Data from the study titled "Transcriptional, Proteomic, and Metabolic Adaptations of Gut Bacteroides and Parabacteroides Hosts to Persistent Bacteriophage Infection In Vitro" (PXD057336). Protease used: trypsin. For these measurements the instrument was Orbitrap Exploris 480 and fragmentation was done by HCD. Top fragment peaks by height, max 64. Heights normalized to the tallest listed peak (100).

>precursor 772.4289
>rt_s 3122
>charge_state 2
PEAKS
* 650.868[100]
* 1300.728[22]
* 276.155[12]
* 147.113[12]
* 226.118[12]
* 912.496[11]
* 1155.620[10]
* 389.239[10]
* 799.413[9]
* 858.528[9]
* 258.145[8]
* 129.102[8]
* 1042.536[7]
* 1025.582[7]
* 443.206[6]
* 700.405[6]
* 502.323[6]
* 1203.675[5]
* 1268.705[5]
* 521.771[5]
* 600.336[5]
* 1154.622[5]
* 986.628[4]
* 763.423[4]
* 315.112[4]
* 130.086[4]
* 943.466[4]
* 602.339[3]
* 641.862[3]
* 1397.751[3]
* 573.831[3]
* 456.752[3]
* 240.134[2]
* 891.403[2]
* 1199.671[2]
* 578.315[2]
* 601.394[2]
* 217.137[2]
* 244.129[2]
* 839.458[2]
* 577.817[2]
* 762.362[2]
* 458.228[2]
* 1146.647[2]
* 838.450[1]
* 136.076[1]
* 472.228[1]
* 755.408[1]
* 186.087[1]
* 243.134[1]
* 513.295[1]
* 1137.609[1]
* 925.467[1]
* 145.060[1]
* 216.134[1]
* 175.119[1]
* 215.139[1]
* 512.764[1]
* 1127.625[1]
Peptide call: GSVPGC[Carbamidomethyl]KGSIVIIEK - secure, 99%
Formula: C67H118N18O21S | Monoisotopic mass: 1542.8440 Da | Matched intensity: 82% | Cleavages seen: 11 of 14 | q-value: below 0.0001 | Organism: Bacteroides intestinalis | Precursor neutral mass: 1542.843 Da | Residues whose order the peaks leave open: G1-S2, G8-I10
Assignments: 650.868 -> y12++; 1300.728 -> y12; 276.155 -> y2; 147.113 -> y1; 226.118 -> b3-H2O; 1155.620 -> b12; 389.239 -> y3; 858.528 -> y8; 258.145 -> y2-H2O; 129.102 -> y1-H2O; 1042.536 -> b11; 443.206 -> int(PGC[Carbamidomethyl]K); 700.405 -> y13++; 502.323 -> y4; 1203.675 -> y11; 1268.705 -> b13; 521.771 -> b11++; 986.628 -> y9; 763.423 -> precursor-H2O++; 315.112 -> int(PGC[Carbamidomethyl]); 130.086 -> y1-NH3; 943.466 -> b10; 602.339 -> y11++; 641.862 -> y12-H2O++; 1397.751 -> b14; 573.831 -> y10++; 578.315 -> b12++; 601.394 -> y5; 244.129 -> b3; 1146.647 -> y10; 243.134 -> int(IE); 1137.609 -> b12-H2O; 145.060 -> b2; 216.134 -> a3; 215.139 -> int(IE-CO); 512.764 -> b11-H2O++; 1127.625 -> a12